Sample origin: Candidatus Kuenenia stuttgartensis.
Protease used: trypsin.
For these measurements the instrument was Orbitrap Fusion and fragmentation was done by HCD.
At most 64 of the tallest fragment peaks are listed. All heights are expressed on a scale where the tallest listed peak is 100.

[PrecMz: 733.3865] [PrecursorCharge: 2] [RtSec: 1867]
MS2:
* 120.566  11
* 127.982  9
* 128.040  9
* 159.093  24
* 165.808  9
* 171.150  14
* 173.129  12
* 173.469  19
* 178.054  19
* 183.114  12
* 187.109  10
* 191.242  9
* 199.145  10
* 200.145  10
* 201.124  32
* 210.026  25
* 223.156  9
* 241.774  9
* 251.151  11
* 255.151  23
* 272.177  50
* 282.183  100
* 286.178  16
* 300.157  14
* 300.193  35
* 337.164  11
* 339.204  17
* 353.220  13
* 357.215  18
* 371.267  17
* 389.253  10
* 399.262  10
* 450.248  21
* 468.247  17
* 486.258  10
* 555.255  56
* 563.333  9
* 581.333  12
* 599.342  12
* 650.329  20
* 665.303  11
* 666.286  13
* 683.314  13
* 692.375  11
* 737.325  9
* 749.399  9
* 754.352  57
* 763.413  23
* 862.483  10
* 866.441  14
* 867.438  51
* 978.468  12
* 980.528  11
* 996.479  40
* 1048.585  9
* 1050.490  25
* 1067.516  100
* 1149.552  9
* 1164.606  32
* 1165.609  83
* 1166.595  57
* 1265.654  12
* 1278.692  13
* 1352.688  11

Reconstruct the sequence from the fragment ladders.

Precursor (2+) at m/z 733.3865: neutral mass 1464.758 Da.

For the y series, read from the C-terminus and start from water plus a proton (19.018):
y ion 555.255: +536.237 = a gap (residues unknown)
y ion 683.314: +128.059 = Q
y ion 754.352: +71.038 = A
y ion 867.438: +113.086 = L/I
y ion 996.479: +129.041 = E
y ion 1067.516: +71.037 = A
y ion 1166.595: +99.079 = V
y ion 1265.654: +99.059 = V
y ion 1352.688: +87.034 = S
Step from the final y ion to the whole peptide (MH+): 113.08 = L/I

The b-ion series, read from the N-terminus, with a start of 1.007 (one proton):
b2 201.124: +200.117 = possibly L/I + S, or T + V (order not shown)
b3 300.193: +99.069 = V
b4 399.262: +99.069 = V
b6 599.342: +200.080 = possibly A + E (order not shown)
b ion 1048.585: +449.243 = a gap (residues unknown)
Last b ion to MH+ minus water: 399.17 = a gap (residues unknown)

Given the precursor mass, the b ion at 1048.585 and the y ion at 555.255 break bonds that are 137.07 apart: H

The steps fix LSVVAELAQH(399.17 Da), where a mass stands for residues that they leave open. Read L as L or I.

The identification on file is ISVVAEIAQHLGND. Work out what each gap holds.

- LGND: calculated 399.175, observed 399.17
Its calculated mass is 1464.757 Da, and the precursor gives 1464.758.

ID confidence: 0.99
Identified fragments: 555.255 y(5), 683.314 y(6), 754.352 y(7), 867.438 y(8), 996.479 y(9), 1067.516 y(10), 1166.595 y(11), 1265.654 y(12), 1352.688 y(13), 201.124 b(2), 300.193 b(3), 399.262 b(4), 599.342 b(6), 1048.585 b(10), 581.333 b(11)^2, 665.303 y(6)-18, 666.286 y(6)-17, 737.325 y(7)-17, 978.468 y(9)-18, 1050.490 y(10)-17, 1149.552 y(11)-17, 183.114 b(2)-18, 282.183 b(3)-18, 173.129 a(2), 371.267 a(4), 171.150 internal VV-28, 187.109 internal SV, 199.145 internal VV, 223.156 internal HL-28, 251.151 internal HL, 286.178 internal SVV, 300.157 internal VAE, 337.164 internal AQH, 357.215 internal SVVA, 450.248 internal IAQH